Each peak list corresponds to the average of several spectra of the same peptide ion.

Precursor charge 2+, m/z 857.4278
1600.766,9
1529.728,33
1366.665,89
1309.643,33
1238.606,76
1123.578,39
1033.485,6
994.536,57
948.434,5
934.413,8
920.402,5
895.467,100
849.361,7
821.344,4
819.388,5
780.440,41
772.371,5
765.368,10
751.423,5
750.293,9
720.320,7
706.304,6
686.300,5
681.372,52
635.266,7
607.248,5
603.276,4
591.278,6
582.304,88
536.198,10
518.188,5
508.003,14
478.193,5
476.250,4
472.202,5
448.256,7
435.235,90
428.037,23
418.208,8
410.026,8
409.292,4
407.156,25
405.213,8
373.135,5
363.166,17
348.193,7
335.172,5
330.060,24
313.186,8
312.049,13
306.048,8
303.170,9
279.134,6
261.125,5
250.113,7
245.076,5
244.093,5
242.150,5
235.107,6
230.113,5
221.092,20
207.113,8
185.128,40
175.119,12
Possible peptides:
1. IAYGADEVDVVFPYR	confident
Intensity explained: 80% | From protein: Deoxyribose-phosphate aldolase (deoC, P0A6L0) | Position in protein: 94-108 | Protein's organism: Escherichia coli | Residues whose order the peaks leave open: P13-Y14
What each peak is: {"175.119": "y1", "185.128": "b2", "207.113": "int AY-CO", "221.092": "int YG", "235.107": "int AY", "244.093": "int GAD", "245.076": "int DE", "261.125": "int PY", "348.193": "b3", "363.166": "int AYGA", "373.135": "int GADE", "405.213": "b4", "407.156": "int YGAD", "418.208": "y3-NH3", "435.235": "y3", "448.256": "a5", "476.250": "b5", "582.304": "y4", "591.278": "b6", "681.372": "y5", "720.320": "b7", "765.368": "y13++", "780.440": "y6", "819.388": "b8", "895.467": "y7", "934.413": "b9", "994.536": "y8", "1033.485": "b10", "1123.578": "y9", "1238.606": "y10", "1309.643": "y11", "1366.665": "y12", "1529.728": "y13", "1600.766": "y14"}

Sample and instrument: Material from Escherichia coli was analysed. Fragmentation used: HCD.